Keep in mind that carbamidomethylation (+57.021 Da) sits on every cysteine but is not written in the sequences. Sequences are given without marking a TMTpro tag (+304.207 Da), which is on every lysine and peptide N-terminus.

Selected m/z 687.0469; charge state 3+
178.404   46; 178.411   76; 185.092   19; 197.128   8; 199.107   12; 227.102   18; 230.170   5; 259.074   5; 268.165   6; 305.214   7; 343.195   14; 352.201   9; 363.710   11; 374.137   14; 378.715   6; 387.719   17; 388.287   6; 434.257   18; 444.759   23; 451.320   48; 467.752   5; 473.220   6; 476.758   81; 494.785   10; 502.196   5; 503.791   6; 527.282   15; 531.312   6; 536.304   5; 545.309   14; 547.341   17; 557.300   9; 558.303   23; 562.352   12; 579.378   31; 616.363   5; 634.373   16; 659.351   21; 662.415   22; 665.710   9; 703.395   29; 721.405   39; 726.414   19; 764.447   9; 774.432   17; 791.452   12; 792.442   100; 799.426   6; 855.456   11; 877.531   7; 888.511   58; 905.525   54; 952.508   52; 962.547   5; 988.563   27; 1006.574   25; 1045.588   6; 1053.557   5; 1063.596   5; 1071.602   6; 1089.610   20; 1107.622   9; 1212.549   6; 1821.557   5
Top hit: ELSSALTTPEM(ox)QK
Confidence: 99%
Mods: oxidation on M11; Chemical formula: C76[13C]14H153N17[15N]4O30S; Protein: Homologous-pairing protein 2 homolog (PSMC3IP, Q9P2W1); Organism: Homo sapiens; Order not fixed by the main ion series: none
Labelled peaks: 451.32 y1, 579.38 y2, 726.41 y3, 363.71 y3 2+, 855.46 y4, 952.51 y5, 476.76 y5 2+, 1053.56 y6, 527.28 y6 2+, 434.26 b1, 547.34 b2, 634.37 b3, 721.41 b4, 792.44 b5, 905.53 b6, 1006.57 b7, 1107.62 b8, 562.35 y2-NH3, 662.42 y3-CH4SO, 791.45 y4-CH4SO, 888.51 y5-CH4SO, 444.76 y5-CH4SO 2+, 467.75 y5-H2O 2+, 616.36 b3-H2O, 703.40 b4-H2O, 774.43 b5-H2O, 988.56 b7-H2O, 1089.61 b8-H2O, 764.45 a5, 877.53 a6, 665.71 precursor-CH4SO 3+, 199.11 internal TP, 227.10 internal PE, 374.14 internal PEM(ox), 502.20 internal PEM(ox)Q, 305.21 tag ion

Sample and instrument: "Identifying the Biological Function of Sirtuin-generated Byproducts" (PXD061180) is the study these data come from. organism=Homo sapiens. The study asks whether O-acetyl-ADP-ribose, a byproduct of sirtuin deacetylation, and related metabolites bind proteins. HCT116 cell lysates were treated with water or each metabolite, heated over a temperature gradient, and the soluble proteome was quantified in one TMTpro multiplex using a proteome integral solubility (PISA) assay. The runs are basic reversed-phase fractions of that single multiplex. Conditions of this sample: strain: HCT116; material: cell lysate; extract: soluble fraction after 48-58 °C heat gradient; multiplexed treatments: water control, O-acetyl-ADP-ribose, ADP-ribose, nicotinamide, NAD, AMP (1 mM each). The peptides result from digestion with trypsin. These are HCD spectra acquired on Orbitrap Fusion Lumos.